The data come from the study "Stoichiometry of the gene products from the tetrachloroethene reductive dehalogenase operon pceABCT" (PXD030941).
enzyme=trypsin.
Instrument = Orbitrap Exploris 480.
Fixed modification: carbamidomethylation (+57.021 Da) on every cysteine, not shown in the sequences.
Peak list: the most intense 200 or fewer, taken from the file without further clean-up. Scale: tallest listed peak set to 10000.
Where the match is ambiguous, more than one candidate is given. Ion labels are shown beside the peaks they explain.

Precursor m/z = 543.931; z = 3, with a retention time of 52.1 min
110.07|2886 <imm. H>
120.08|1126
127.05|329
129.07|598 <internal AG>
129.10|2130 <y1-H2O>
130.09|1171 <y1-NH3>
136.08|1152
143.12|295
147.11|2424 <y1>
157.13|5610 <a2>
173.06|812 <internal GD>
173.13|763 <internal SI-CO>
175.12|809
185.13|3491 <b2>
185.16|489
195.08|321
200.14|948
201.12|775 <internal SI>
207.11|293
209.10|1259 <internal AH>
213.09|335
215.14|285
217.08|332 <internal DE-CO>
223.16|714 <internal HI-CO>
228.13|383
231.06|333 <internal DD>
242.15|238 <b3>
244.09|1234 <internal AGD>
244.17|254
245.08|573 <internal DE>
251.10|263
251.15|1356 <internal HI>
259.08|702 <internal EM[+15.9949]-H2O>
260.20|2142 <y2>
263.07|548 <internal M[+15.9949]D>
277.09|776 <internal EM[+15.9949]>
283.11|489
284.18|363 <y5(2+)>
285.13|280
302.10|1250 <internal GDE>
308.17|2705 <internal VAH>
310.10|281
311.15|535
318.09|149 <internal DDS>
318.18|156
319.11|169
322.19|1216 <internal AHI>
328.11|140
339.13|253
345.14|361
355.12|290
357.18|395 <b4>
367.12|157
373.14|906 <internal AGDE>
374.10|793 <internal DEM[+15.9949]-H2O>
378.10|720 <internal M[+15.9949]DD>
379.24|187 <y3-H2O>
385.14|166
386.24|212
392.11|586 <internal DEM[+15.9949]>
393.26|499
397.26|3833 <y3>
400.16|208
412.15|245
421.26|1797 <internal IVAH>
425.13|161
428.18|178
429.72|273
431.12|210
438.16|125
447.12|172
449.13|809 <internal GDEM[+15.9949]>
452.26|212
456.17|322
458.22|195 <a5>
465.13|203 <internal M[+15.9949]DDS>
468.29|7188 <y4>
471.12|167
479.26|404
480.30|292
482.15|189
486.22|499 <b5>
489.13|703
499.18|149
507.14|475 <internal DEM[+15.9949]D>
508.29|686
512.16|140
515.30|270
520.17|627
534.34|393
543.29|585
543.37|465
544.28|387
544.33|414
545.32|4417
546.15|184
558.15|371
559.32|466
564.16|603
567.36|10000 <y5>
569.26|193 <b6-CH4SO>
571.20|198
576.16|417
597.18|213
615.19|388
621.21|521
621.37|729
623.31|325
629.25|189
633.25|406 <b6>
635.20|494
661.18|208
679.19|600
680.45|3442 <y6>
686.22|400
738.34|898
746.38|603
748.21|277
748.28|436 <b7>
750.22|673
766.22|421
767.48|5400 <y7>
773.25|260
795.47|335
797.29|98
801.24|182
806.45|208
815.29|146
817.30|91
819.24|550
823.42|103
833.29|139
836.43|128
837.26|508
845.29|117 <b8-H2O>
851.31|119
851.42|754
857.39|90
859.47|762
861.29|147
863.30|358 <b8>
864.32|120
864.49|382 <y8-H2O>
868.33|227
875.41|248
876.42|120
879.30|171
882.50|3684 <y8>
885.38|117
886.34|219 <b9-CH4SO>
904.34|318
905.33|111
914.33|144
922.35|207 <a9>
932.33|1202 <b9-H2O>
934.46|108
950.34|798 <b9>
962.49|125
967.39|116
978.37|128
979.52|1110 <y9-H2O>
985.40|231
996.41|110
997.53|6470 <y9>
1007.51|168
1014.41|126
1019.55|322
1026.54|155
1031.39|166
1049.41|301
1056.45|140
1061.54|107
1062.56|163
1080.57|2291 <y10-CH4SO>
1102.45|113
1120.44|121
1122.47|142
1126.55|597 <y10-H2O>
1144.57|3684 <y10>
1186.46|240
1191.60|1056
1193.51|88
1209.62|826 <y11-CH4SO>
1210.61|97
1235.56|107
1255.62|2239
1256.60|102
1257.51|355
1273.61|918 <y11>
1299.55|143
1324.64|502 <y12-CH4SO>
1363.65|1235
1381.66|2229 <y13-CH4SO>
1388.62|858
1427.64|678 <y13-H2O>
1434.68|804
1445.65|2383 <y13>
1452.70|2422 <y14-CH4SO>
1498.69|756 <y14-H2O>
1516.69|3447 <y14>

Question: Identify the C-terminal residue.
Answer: That is lysine (K).

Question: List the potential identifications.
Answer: IAGDEM[+15.9949]DDSIVAHIK [99%]

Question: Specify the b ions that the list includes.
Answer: b2, b3, b4, b5, b6, b7, b8 and b9.

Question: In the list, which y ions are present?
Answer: y1, y2, y3, y4, y5, y6, y7, y8, y9, y10, y11, y13 and y14.